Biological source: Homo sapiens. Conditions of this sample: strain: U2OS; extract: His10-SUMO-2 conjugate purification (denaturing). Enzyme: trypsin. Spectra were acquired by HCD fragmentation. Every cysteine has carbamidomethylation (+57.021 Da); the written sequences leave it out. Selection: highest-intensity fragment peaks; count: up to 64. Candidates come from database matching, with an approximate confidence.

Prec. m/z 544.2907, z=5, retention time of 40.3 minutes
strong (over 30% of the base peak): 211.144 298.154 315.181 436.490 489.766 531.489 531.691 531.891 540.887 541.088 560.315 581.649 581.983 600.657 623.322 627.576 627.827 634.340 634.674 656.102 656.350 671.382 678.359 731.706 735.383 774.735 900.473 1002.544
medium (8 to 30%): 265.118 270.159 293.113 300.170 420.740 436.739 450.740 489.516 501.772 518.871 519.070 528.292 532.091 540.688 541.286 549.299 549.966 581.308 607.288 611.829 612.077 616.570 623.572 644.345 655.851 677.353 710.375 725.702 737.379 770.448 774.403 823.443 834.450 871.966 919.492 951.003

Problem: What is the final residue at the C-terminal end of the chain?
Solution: Lysine, written K.

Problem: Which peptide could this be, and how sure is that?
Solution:
- PIWKYETGPGGTSRGKPAVGDM(ox)LRK, 99%

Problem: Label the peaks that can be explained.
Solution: b2 (211.14) | b7-H2O++ (450.74) | y9++ (501.77) | precursor-CH4SO^5 (531.49) | precursor-CH4SO^5 M+1 (531.69) | precursor-CH4SO^5 M+2 (531.89) | precursor-CH4SO^5 M+3 (532.09) | precursor-H2O^5 (540.69) | precursor-NH3^5 (540.89) | precursor-NH3^5 M+1 (541.09) | precursor-NH3^5 M+2 (541.29) | y16+++ (549.30) | y17+++ (581.65) | y17+++ M+1 (581.98) | y18+++ (600.66) | internal WKYE (607.29) | y19+++ (634.34) | y19+++ M+1 (634.67) | y6-CH4SO (671.38) | y20+++ (677.35) | y5 (678.36) | y21+++ (731.71) | y6 (735.38) | y7-CH4SO (770.45) | y22+++ (774.40) | y22+++ M+1 (774.74) | y16++ (823.44) | y7 (834.45) | y17++ (871.97) | y18++ (900.47) | y19++ (951.00) | y9 (1002.54)

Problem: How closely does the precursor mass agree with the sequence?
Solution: We calculate m/z 544.2897, so the error is +1.9 ppm.